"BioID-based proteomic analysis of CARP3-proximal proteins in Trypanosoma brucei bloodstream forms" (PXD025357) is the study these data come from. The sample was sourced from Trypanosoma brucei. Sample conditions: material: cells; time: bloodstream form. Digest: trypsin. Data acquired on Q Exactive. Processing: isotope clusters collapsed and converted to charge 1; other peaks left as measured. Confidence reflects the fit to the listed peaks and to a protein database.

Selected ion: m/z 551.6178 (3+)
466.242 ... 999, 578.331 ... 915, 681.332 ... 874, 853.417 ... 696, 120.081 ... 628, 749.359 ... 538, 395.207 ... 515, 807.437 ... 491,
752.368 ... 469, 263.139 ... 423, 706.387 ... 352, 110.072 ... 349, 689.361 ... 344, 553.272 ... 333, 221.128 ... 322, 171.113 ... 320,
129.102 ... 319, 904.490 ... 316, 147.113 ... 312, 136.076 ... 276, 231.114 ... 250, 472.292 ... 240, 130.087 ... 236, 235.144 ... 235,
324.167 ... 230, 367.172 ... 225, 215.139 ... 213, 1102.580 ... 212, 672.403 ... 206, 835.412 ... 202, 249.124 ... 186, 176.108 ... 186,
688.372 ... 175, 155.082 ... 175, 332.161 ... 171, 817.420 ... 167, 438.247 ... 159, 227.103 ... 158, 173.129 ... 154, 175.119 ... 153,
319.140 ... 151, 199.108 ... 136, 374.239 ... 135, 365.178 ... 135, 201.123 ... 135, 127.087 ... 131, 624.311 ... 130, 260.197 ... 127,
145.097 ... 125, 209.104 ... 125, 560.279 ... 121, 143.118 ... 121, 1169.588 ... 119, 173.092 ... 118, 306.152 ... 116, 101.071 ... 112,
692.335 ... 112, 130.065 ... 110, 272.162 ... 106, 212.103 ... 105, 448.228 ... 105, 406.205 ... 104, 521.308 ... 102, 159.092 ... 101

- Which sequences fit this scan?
  VSHAAPEGPTQGFNIK - very high

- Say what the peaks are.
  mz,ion
466.242,b5
578.331,y5
120.081,Imm-F
749.359,b8
395.207,b4
807.437,y7
706.387,y6
110.072,Imm-H
689.361,y6-NH3
171.113,internal PT-CO
129.102,y1-H2O
904.490,y8
147.113,y1
130.087,y1-NH3
324.167,b3
367.172,internal SHAA
155.082,internal GP
438.247,a5
227.103,internal PE
319.140,internal GFN
199.108,internal PT
374.239,y3
127.087,internal GP-CO
260.197,y2
209.104,internal HA
1169.588,y11-H2O
306.152,b3-H2O
101.071,Imm-Q
692.335,b7
448.228,b5-H2O
521.308,y4